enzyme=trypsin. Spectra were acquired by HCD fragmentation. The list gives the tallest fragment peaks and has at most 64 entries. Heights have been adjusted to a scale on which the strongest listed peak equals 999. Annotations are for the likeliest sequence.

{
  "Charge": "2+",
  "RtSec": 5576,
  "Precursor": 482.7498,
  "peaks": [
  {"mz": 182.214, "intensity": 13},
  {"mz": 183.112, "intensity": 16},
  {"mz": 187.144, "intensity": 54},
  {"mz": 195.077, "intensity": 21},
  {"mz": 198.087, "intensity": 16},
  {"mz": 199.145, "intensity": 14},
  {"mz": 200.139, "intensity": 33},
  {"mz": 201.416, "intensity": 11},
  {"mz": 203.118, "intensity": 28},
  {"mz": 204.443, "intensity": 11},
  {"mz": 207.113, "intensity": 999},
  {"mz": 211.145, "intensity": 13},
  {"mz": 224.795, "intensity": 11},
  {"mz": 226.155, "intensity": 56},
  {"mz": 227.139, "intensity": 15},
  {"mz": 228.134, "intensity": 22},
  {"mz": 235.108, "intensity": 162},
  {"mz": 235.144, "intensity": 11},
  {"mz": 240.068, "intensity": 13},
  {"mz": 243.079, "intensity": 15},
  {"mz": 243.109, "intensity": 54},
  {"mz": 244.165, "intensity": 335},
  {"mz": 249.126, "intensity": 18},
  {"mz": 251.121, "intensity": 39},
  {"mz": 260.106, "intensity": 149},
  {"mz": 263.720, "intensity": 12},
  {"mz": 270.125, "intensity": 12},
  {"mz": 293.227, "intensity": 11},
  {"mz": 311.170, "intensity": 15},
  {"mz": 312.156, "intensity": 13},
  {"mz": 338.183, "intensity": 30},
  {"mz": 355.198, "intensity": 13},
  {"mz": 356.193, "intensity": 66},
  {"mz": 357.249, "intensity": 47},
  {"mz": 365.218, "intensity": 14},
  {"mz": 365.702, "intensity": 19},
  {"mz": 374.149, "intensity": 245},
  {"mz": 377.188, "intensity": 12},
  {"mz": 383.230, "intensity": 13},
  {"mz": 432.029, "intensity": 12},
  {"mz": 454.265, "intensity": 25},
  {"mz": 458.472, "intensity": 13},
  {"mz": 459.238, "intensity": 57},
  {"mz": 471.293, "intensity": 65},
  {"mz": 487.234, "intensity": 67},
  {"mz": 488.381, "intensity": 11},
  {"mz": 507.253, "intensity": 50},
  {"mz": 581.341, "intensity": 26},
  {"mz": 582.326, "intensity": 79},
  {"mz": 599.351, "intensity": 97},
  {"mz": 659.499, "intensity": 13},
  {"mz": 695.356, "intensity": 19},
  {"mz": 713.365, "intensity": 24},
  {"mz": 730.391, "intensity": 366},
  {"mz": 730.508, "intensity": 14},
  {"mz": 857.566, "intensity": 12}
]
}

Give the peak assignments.
244.165 → y2 +PK
357.249 → y3 +L
471.293 → y4 +N
599.351 → y5 +Q
730.391 → y6 +M
365.702 → y6++
235.108 → b2 +SF
226.155 → y2-H2O
227.139 → y2-NH3
454.265 → y4-NH3
582.326 → y5-NH3
713.365 → y6-NH3
207.113 → a2
200.139 → int. NL-CO
211.145 → int. LP
228.134 → int. NL
243.109 → int. QN
260.106 → int. MQ
356.193 → int. QNL
374.149 → int. MQN
487.234 → int. MQNL

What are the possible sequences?
SFMQNLPK - very strong, 99%

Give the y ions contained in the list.
y2, y3, y4, y5 and y6.

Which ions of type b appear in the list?
b2.

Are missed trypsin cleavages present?
None.